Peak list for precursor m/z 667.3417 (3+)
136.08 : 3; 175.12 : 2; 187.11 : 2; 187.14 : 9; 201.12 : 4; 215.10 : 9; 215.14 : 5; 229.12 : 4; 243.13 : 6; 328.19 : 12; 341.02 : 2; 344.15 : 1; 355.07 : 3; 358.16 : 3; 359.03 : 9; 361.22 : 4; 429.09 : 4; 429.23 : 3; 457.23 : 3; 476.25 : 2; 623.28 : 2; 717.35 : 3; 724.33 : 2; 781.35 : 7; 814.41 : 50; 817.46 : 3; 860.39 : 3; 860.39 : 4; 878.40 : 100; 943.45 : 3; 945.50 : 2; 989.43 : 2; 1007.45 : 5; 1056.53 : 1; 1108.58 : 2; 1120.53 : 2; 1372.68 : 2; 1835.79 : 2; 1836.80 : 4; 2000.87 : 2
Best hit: TLADVGATYYQGYHTVLK
P(correct): 0.90
Modifications: none | Chemical formula: C92H138N22O28 | Calculated monoisotopic mass: 1999.0051 Da | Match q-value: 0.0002 | Organism: Trichoplusia ni | Neutral mass: 1999.003 Da | Stretches of unproven order: T1-L2, A3-A7, T8-Y9, G12-K18
Assigned peaks: 817.46 y7, 945.50 y8, 1108.58 y9, 1372.68 y11, 215.14 b2, 187.14 a2, 136.08 Imm-Y

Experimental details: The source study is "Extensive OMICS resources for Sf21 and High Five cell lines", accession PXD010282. Species in the dataset: Spodoptera frugiperda and Trichoplusia ni. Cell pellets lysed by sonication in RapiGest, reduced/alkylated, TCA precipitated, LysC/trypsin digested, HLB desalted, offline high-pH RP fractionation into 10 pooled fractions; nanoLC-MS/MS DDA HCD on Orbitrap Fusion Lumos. Recorded for this sample: strain: High Five; material: cells; extract: tryptic peptides, high pH reversed-phase prefractionated; method: MaxQuant Andromeda peak list, HCD FTMS. Digestion enzyme: trypsin. Note that fragments of known charge are reported as if singly charged.